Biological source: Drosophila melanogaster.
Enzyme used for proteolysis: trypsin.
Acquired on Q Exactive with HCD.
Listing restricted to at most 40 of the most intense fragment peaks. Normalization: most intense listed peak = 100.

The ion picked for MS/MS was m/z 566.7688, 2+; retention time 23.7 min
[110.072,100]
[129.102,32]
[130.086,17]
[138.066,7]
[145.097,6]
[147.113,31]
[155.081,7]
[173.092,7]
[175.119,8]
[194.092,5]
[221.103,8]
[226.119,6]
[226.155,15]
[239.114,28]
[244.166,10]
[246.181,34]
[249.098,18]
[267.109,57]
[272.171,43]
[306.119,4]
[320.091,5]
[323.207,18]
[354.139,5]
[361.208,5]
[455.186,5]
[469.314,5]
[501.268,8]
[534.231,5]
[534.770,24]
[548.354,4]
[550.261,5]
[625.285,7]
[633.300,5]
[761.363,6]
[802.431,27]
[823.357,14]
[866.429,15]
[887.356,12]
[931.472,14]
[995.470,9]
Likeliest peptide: HESTLGM[+15.9949]DVK
P(correct): 99%
Elemental formula: C46H77N13O18S
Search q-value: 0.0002
Measured neutral mass: 1131.523 Da
Peak assignments: 110.07 Imm-H, 129.10 y1-H2O, 130.09 y1-NH3, 147.11 y1, 239.11 a2, 246.18 y2, 249.10 b2-H2O, 267.11 b2, 320.09 internal GM[+15.9949]D, 354.14 b3, 361.21 y3, 455.19 b4, 501.27 y5-CH4SO, 534.77 precursor-CH4SO++, 550.26 b5-H2O, 802.43 y8-CH4SO, 823.36 b8-CH4SO, 866.43 y8, 887.36 b8, 931.47 y9-CH4SO, 995.47 y9